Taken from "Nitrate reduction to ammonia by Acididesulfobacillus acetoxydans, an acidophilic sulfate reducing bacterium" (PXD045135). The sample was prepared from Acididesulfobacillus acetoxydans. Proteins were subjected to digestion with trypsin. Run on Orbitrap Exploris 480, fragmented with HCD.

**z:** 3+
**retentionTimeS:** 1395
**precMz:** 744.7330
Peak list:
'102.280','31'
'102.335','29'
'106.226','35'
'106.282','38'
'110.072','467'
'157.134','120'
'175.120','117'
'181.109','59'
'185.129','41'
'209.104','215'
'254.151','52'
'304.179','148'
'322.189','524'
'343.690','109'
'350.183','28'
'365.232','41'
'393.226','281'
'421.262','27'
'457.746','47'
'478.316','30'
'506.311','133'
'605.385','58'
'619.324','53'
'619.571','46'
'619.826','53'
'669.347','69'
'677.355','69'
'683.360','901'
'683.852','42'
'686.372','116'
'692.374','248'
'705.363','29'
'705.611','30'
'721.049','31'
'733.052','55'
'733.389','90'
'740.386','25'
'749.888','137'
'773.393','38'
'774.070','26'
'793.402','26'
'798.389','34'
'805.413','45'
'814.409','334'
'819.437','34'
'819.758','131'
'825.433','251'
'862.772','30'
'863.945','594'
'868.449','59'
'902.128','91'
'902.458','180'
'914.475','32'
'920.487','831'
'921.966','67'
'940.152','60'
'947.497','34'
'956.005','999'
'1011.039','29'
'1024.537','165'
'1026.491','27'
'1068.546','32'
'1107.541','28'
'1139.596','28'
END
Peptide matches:
1. AIHALVEDQVLEVEPGRNSR, 99%
Chemical formula: C95H158N30O32
Theoretical neutral mass: 2231.1658 Da
Matched intensity: 79%
From protein: Uncharacterized protein (DEACI_1926, A0A8S0WFQ9)
Precursor neutral mass: 2231.177 Da
Stretches of unproven order: Q9-E12, V13-E14, P15-S19
Ions assigned:
ion	m/z
immonium H	110.072
a2	157.134
y1	175.120
int. HA-CO	181.109
b2	185.129
int. HA	209.104
b3-H2O	304.179
b3	322.189
y6^2	343.690
a4	365.232
b4	393.226
y8^2	457.746
a5	478.316
b5	506.311
b6	605.385
y11-NH3^2	619.826
y6-NH3	669.347
y18^3	683.360
y6	686.372
y12^2	692.374
y19^3	721.049
y13^2	749.888
y7-NH3	798.389
y14^2	814.409
y15^2	863.945
y16^2	920.487
y17-NH3^2	947.497
y17^2	956.005
y18^2	1024.537
y10-NH3	1139.596